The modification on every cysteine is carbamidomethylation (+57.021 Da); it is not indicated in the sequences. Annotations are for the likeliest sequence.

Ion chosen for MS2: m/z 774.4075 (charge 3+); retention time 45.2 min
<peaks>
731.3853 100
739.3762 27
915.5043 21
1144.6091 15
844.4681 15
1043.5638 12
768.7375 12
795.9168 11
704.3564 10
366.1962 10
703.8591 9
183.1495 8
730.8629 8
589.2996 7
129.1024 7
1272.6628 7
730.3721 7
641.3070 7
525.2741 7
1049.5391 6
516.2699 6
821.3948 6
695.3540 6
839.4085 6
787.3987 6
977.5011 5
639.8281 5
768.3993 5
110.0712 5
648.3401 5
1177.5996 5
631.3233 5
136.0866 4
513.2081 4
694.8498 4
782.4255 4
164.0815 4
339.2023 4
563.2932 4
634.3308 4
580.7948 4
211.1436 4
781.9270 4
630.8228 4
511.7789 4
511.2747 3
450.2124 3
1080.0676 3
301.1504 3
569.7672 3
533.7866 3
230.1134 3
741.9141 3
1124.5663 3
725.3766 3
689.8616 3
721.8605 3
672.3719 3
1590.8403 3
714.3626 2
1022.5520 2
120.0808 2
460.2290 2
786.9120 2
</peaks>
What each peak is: imm(H) 110.0712, a1 136.0866, b1 164.0815, int. PI-CO 183.1495, int. PI 211.1436, int. QT 230.1134, int. TQA 301.1504, int. PIQ 339.2023, y7^2 366.1962, y4 450.2124, b4 513.2081, b9-H2O^2 516.2699, b9^2 525.2741, y5 563.2932, b10-NH3^2 580.7948, b10^2 589.2996, b11-H2O^2 630.8228, b11-H2O^2 isotope 631.3233, y6 634.3308, b11^2 639.8281, b5 641.3070, b12-H2O^2 694.8498, b12-H2O^2 isotope 695.3540, b12^2 703.8591, b12^2 isotope 704.3564, y7-NH3 714.3626, b13-H2O^2 730.3721, b13-NH3^2 730.8629, y7 731.3853, b13^2 739.3762, y14^2 741.9141, parent-H2O^3 768.3993, parent-NH3^3 768.7375, b14-H2O^2 786.9120, b14-NH3^2 787.3987, b14^2 795.9168, b7-H2O 821.3948, b7 839.4085, y8 844.4681, y9 915.5043, y10 1043.5638, b9 1049.5391, y11 1144.6091, b10 1177.5996, y12 1272.6628, b14 1590.8403
Candidate: [+26.0157]-HGYEKPTPIQTQAIPAIMSGR 85% / anything else 15%
PTMs: an acetaldehyde adduct on the N-terminus
Intensity explained: 87%
Bond coverage: 13 of 20
Protein's organism: Homo sapiens
Order not shown by the fragments: G2-E4, P6-T7, P8-I9, M18-R21

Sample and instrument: Species of origin: Homo sapiens. Experimental condition: material: cell lysate affinity pull-down. Proteolytic enzyme: trypsin. Peptides were fragmented with HCD and the spectra were recorded on Q Exactive Plus.